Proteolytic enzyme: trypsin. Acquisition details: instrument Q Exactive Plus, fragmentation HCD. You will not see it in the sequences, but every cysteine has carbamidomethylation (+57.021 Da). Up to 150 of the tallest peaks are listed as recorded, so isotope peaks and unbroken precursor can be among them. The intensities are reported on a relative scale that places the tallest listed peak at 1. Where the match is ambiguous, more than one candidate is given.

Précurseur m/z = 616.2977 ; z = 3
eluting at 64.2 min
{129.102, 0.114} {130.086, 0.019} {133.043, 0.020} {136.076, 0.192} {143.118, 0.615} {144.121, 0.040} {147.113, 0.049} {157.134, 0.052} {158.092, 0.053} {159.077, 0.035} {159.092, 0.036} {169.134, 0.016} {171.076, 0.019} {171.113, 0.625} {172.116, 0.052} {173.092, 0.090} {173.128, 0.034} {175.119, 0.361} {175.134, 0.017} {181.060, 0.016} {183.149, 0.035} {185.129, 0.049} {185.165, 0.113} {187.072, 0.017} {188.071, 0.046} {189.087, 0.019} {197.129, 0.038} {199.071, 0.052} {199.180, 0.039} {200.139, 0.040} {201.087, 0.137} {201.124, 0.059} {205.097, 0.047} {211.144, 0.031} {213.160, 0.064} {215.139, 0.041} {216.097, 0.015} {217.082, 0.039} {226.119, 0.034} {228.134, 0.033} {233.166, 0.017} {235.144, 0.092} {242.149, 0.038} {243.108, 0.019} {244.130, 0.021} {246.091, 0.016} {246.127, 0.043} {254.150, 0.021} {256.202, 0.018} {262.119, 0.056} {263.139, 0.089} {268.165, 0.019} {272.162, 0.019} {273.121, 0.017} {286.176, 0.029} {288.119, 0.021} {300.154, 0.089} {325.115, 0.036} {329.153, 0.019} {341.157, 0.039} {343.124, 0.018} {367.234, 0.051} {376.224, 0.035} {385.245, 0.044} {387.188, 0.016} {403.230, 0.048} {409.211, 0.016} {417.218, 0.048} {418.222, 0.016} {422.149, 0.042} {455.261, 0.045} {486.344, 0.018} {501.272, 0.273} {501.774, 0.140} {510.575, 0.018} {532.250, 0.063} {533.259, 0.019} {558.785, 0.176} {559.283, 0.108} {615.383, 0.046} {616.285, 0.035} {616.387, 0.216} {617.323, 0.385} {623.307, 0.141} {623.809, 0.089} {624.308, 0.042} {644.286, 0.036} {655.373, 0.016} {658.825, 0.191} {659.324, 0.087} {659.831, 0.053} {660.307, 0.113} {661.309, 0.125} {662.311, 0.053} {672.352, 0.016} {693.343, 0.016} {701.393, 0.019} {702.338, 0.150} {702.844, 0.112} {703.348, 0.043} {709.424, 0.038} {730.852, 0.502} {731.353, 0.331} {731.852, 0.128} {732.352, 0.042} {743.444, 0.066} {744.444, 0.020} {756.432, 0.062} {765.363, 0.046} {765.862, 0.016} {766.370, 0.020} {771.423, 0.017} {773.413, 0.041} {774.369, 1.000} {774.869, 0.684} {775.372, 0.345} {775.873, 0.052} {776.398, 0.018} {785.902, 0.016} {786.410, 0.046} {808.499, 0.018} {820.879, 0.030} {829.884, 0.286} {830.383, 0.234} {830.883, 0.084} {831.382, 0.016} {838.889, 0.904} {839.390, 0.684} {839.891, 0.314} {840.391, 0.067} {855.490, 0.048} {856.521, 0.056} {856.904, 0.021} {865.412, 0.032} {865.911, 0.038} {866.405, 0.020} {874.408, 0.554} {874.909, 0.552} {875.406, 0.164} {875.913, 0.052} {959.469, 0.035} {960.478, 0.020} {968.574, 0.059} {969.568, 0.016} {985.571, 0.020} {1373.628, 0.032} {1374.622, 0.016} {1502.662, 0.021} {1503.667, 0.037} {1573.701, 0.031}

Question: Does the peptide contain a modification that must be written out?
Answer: No, none to report.

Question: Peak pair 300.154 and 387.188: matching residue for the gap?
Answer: A residue mass of 87.032, that of serine (S), matches the observed gap of 87.034.

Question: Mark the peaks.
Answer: 175.119 y1, 403.230 y3, 661.309 y5, 409.211 y6++, 501.272 y8++, 558.785 y9++, 623.307 y10++, 658.825 y11++, 702.338 y12++, 730.852 y13++, 774.369 y14++, 838.889 y15++, 874.408 y16++, 171.113 b2, 300.154 b3, 387.188 b4, 158.092 y1-NH3, 273.121 y2-NH3, 644.286 y5-NH3, 765.363 y14-H2O++, 829.884 y15-H2O++, 143.118 a2, 272.162 a3, 157.134 internal AL-CO, 159.077 internal SA, 173.092 internal AE-CO, 185.129 internal AL, 187.072 internal DA, 189.087 internal ES-CO, 199.071 internal ES-H2O, 201.087 internal AE, 216.097 internal GSA, 217.082 internal ES, 288.119 internal AES, 144.121 a2 iso1, 172.116 b2 iso1, 501.774 y8++ iso1, 559.283 y9++ iso1, 623.809 y10++ iso1, 624.308 y10++ iso2, 659.324 y11++ iso1, 659.831 y11++ iso2, 662.311 y5 iso1, 702.844 y12++ iso1, 703.348 y12++ iso2, 731.353 y13++ iso1, 731.852 y13++ iso2, 732.352 y13++ iso3, 765.862 y14-H2O++ iso1, 766.370 y14-H2O++ iso2, 774.869 y14++ iso1, 775.372 y14++ iso2, 775.873 y14++ iso3, 830.383 y15-H2O++ iso1, 830.883 y15-H2O++ iso2, 831.382 y15-H2O++ iso3, 839.390 y15++ iso1, 839.891 y15++ iso2, 840.391 y15++ iso3, 874.909 y16++ iso1, 875.406 y16++ iso2, 875.913 y16++ iso3

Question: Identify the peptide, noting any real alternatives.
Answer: VAESGSAEDALREELDR [0.99]

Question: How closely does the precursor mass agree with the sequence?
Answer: The calculated m/z is 616.2974, so the error is +0.4 ppm.

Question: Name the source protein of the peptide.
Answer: Ankyrin repeat protein 1 (GL50803_0041212, A0A644EYT1, Giardia intestinalis), residues 517 to 533.

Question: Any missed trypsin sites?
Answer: Yes, 1: after R12.

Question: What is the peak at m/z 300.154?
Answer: What appears at m/z 300.154 is b3, namely the first 3 residues (VAE), charge 1+.